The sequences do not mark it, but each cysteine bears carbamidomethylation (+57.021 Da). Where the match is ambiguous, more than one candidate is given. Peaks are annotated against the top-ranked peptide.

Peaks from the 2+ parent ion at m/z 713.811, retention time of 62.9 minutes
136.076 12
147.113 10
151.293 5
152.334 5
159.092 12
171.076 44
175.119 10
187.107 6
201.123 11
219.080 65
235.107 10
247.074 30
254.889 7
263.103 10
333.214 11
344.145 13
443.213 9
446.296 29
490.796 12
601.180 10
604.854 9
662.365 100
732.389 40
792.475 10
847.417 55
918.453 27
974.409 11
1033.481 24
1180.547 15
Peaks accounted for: y1 +K = 147.113, y3 +SV = 333.214, y4 +I = 446.296, y8 = 732.389, y9 +D = 847.417, y10 +A = 918.453, y11 +D = 1033.481, y12 +F = 1180.547, b2 +DM = 247.074, a2 = 219.080, int. SV = 187.107, int. IS = 201.123, int. FD-CO = 235.107, int. FD = 263.103
First choice: DMFDADGGGDISVK, 0.99
PTMs: none | Monoisotopic mass: 1425.6082 Da | Explained intensity: 56% | Organism: Mus musculus | Observed mass: 1425.607 Da | Specificity: one end was not made by the enzyme | Order not fixed by the main ion series: D1-M2, G7-D10, S12-V13

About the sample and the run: Sample from Mus musculus. Experimental condition: material: soleus muscle fiber sarcoplasm, laser-microdissected; extract: tryptic digest. The protease here was trypsin. Instrument for these spectra: Q Exactive.